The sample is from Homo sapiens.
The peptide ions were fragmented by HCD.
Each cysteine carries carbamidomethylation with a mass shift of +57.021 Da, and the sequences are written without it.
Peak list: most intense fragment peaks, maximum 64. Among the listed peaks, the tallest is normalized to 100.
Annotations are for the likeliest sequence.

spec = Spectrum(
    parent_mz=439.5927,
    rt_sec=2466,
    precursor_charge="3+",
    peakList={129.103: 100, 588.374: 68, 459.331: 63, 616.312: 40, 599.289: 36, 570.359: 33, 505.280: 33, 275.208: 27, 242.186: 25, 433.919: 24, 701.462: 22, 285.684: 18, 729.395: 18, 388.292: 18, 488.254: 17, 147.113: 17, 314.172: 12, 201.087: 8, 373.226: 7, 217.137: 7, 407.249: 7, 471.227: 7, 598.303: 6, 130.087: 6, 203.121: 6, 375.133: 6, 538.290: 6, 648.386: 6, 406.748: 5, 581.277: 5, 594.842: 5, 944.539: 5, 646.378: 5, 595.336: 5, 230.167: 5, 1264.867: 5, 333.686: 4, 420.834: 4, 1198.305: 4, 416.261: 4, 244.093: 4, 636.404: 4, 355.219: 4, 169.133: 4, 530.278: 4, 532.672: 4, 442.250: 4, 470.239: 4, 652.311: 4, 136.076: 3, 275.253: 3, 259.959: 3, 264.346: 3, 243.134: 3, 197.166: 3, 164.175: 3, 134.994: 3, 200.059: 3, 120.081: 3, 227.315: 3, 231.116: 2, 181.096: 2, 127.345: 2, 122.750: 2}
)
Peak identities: y1-H2O = 129.10; y1-NH3 = 130.09; y1 = 147.11; int EA = 201.09; y4²⁺ = 230.17; b2 = 242.19; int LE = 243.13; int DQ = 244.09; y2 = 275.21; y5-H2O²⁺ = 285.68; int LEA = 314.17; b3-H2O = 355.22; b3 = 373.23; int MDQ = 375.13; y3 = 388.29; y7-NH3²⁺ = 406.75; parent-NH3³⁺ = 433.92; y4 = 459.33; b4-H2O = 470.24; b4-NH3 = 471.23; b4 = 488.25; y9²⁺ = 538.29; y5-H2O = 570.36; y5 = 588.37; y10²⁺ = 594.84; b5-H2O = 598.30; b5-NH3 = 599.29; b5 = 616.31; y6 = 701.46; b6 = 729.40; y8 = 944.54
Rank 1: KLMDQLEALKK
Estimated probability: 99%
Monoisotopic mass: 1315.7534 Da; Matched intensity: 80%; Bond coverage: 10 of 10; From protein: Vacuolar protein sorting-associated protein VTA1 homolog (VTA1, Q9NP79); Position in protein: 62-72; Organism: Homo sapiens; Measured neutral mass: 1315.756 Da; Stretches of unproven order: none